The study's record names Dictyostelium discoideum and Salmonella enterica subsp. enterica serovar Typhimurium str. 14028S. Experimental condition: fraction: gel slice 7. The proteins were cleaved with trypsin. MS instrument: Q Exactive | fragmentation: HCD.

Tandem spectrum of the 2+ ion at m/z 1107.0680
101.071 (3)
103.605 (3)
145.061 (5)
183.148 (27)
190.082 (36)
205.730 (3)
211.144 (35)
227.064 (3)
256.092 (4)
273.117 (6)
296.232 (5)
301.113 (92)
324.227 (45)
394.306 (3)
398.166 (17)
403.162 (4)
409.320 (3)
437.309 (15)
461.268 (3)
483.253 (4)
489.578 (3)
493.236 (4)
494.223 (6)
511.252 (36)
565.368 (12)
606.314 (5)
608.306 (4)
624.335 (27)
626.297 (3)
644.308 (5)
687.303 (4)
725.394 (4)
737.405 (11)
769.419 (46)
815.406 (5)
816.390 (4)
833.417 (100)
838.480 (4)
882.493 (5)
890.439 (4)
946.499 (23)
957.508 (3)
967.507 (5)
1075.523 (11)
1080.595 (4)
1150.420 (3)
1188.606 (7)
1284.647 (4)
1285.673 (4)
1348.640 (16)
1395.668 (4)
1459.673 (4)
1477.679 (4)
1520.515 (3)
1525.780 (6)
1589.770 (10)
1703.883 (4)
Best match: (cam)-DQPIILQC(cam)LELPGAM(ox)NSLK (confidence 65%); alternatively D(cam)QPIILQC(cam)LELPGAM(ox)NSLK (confidence 10%)
The peaks do not settle the modification site.
Precursor neutral mass: 2212.121 Da
Fragment assignments (first sequence):
101.071 (3) Q immonium
103.605 (3) n/a
145.061 (5) a1
183.148 (27) internal PI-CO
190.082 (36) n/a
205.730 (3) n/a
211.144 (35) internal PI
227.064 (3) n/a
256.092 (4) n/a
273.117 (6) a2
296.232 (5) n/a
301.113 (92) b2
324.227 (45) internal PII
394.306 (3) n/a
398.166 (17) b3
403.162 (4) internal C(cam)LE
409.320 (3) n/a
437.309 (15) internal PIIL
461.268 (3) y4
483.253 (4) a4
489.578 (3) n/a
493.236 (4) b4-H2O
494.223 (6) b4-NH3
511.252 (36) b4
565.368 (12) internal PIILQ
606.314 (5) b5-H2O
608.306 (4) y5
624.335 (27) b5
626.297 (3) n/a
644.308 (5) n/a
687.303 (4) n/a
725.394 (4) internal PIILQC(cam)
737.405 (11) b6
769.419 (46) y8-CH4SO
815.406 (5) y8-H2O
816.390 (4) y8-NH3
833.417 (100) y8
838.480 (4) n/a
882.493 (5) n/a
890.439 (4) n/a
946.499 (23) y9
957.508 (3) n/a
967.507 (5) n/a
1075.523 (11) n/a
1080.595 (4) n/a
1150.420 (3) n/a
1188.606 (7) y11
1284.647 (4) n/a
1285.673 (4) n/a
1348.640 (16) y12
1395.668 (4) n/a
1459.673 (4) y13-NH3
1477.679 (4) n/a
1520.515 (3) n/a
1525.780 (6) n/a
1589.770 (10) n/a
1703.883 (4) n/a